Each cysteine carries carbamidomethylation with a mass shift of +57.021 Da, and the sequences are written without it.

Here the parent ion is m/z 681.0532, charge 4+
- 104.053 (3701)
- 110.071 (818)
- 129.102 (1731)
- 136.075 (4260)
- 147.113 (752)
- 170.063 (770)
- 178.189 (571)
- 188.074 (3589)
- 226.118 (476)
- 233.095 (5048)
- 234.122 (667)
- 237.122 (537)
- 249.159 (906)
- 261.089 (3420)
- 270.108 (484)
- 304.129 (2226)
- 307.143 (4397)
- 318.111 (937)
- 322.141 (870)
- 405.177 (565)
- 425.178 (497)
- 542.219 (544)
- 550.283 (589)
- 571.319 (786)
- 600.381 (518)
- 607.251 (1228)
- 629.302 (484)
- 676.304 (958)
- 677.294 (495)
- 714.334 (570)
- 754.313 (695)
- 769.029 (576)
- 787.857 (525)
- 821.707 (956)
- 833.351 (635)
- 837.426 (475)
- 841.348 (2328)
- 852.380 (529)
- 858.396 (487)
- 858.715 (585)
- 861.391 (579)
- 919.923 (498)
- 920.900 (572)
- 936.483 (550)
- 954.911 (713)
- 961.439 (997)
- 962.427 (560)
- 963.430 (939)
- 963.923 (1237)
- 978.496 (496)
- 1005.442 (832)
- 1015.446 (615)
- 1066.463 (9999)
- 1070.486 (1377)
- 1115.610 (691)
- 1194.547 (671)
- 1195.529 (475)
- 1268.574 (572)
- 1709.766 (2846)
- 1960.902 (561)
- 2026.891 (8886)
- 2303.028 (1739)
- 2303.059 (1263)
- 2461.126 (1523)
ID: MEGTYITSEHSYQKPQSFGQDCK (prob. 0.99)
Elemental formula: C116H173N31O41S2
Theoretical neutral mass: 2720.1847 Da
Backbone bonds with an ion: 15 of 22
Neutral mass: 2720.184 Da
Fragment assignments: 1066.463 -> y9, 2026.891 -> y17, 233.095 -> a2, 307.143 -> y2, 136.075 -> immonium Y, 104.053 -> immonium M, 261.089 -> b2, 1709.766 -> y14, 841.348 -> y7, 304.129 -> y5 2+, 2303.028 -> y19, 129.102 -> y1-H2O, 2461.126 -> y21, 1070.486 -> y18 2+, 607.251 -> y5, 676.304 -> y17 3+, 963.430 -> y16 2+, 318.111 -> b3, 322.141 -> int(GTY), 1005.442 -> y17-NH3 2+, 110.071 -> immonium H, 147.113 -> y1, 954.911 -> y16-NH3 2+, 754.313 -> y6, 1194.547 -> y10, 919.923 -> y15 2+, 677.294 -> b6-H2O, 226.118 -> int(PQ)

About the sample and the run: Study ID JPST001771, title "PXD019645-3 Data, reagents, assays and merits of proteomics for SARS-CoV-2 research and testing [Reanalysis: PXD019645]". Sample conditions: material: cells. Protein digestion was performed with trypsin. Recorded on Orbitrap Fusion Lumos.